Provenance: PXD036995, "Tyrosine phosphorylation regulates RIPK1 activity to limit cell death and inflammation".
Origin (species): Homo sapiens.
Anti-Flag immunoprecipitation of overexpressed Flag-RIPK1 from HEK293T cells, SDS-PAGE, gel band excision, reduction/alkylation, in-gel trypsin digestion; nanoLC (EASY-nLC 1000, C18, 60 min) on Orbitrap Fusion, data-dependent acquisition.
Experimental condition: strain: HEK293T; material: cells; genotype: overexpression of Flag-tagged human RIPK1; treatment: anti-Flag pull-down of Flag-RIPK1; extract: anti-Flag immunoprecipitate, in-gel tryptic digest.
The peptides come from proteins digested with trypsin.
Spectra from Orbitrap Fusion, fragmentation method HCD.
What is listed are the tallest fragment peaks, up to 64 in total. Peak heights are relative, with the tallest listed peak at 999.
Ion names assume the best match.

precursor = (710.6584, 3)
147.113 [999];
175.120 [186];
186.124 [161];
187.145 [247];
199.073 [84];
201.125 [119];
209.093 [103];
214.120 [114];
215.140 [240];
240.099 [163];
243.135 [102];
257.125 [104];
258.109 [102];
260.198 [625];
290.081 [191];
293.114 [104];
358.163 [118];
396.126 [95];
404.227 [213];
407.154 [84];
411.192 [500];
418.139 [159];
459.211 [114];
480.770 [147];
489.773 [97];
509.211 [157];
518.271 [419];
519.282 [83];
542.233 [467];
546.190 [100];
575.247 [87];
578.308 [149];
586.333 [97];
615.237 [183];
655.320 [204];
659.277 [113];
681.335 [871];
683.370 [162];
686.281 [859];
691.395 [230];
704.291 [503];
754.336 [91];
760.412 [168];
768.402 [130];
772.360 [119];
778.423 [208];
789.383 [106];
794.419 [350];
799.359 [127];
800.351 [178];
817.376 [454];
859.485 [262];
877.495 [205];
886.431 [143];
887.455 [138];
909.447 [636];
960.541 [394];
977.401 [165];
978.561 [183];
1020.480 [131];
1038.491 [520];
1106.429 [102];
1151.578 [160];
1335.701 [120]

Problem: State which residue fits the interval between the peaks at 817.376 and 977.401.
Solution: The interval measures 160.025 and matches cysteine (C) with carbamidomethylation, residue mass 160.031.

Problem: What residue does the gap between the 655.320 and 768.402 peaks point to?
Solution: The gap is 113.082, which matches leucine or isoleucine (L/I), residue mass 113.084.

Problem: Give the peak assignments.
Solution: 147.113 y1 +K, 260.198 y2 +I, 411.192 y3 +C(triox), 542.233 y4 +M, 655.320 y5 +I, 768.402 y6 +L, 704.291 b6, 817.376 b7 +I, 977.401 b8 +C(cam), 209.093 b2-H2O, 615.237 b5-H2O, 686.281 b6-H2O, 799.359 b7-H2O, 800.351 b7-NH3, 789.383 a7, 396.126 internal IMC(triox), 407.154 internal YEN, 418.139 internal C(cam)EQ, 509.211 internal LIMC(triox), 575.247 internal PYENA

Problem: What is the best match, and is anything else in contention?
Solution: EPYENAIC(cam)EQQLIMC(triox)IK (strong)

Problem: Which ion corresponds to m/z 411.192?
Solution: At m/z 411.192 the ion is y3, which denotes the last 3 residues (CIK), charge 1+.